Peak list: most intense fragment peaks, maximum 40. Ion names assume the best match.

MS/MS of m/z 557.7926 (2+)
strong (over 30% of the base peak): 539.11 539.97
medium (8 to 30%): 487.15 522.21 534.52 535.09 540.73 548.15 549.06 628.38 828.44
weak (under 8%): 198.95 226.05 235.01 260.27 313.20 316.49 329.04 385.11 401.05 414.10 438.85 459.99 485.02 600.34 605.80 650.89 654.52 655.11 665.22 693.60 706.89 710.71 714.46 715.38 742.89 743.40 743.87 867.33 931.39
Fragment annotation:
a3 260.27
y2 313.20
b4 401.05
y4 487.15
b6 628.38
y6 714.46
b9-H2O 931.39
Putative IDs:
1. TSVLNLSSFF 0.90
Mods: none; Chemical formula: C52H79N11O16; Mass error: +0.0 ppm; Protein: U3 small nucleolar RNA-associated protein 22 (UTP22, P53254); Species: Saccharomyces cerevisiae; Residues whose order the peaks leave open: T1-L4, N5-L6

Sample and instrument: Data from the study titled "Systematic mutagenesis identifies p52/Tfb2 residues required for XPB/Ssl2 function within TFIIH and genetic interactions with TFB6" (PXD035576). The specimen is from Saccharomyces cerevisiae. Sample details: material: Rad3-protein A immunoprecipitate (TFIIH) from whole-cell extract; medium: CSM minus leucine; extract: IgG pull-down, TEV elution, trypsin digest. The protein sample was treated with trypsin for digestion. These spectra were measured on Orbitrap Eclipse. Fragment m/z values are accurate only to about 0.5.